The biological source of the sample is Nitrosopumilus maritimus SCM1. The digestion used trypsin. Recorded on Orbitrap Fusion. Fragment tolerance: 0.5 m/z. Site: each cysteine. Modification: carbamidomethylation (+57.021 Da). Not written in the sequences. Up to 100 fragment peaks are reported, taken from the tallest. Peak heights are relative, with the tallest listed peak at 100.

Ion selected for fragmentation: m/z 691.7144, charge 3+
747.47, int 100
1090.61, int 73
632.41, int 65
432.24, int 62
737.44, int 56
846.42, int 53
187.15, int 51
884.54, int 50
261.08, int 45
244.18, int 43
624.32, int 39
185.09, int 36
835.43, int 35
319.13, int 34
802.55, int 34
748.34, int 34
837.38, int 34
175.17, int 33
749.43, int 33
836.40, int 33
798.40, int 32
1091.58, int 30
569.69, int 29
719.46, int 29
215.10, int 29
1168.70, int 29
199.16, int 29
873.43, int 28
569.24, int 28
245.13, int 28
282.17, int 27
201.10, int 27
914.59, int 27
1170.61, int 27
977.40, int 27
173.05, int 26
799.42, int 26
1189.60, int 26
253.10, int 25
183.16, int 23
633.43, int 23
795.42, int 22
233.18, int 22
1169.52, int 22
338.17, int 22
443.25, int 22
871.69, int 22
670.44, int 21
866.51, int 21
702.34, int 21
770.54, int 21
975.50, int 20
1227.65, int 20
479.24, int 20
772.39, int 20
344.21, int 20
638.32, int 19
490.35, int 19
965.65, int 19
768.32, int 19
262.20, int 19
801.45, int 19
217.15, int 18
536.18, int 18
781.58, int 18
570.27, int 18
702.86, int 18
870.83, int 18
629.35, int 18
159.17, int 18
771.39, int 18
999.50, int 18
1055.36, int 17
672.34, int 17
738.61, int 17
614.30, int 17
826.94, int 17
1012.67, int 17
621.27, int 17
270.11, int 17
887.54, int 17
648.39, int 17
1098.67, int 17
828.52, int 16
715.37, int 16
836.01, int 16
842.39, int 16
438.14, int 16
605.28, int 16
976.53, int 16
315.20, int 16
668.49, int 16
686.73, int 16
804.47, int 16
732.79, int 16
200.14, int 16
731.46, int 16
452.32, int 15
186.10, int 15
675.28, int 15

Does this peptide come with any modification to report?
No modifications to list.

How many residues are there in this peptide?
19 residues.

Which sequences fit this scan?
1) EGKPVILFVDEVDSLLGSR: secure, 99%

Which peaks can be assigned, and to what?
175.17 [y1], 319.13 [y3], 432.24 [y4], 632.41 [y6], 747.47 [y7], 846.42 [y8], 975.50 [y9], 1090.61 [y10], 1189.60 [y11], 187.15 [b2], 315.20 [b3], 624.32 [b6], 737.44 [b7], 884.54 [b8], 1098.67 [b10], 1227.65 [b11], 719.46 [b7-H2O], 866.51 [b8-H2O], 159.17 [a2], 614.30 [b11²⁺ or y6-H2O], 633.43 [y6 13C], 738.61 [b7 13C], 748.34 [y7 13C], 976.53 [y9 13C], 1091.58 [y10 13C]

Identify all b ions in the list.
b2, b3, b6, b7, b8, b10 and b11.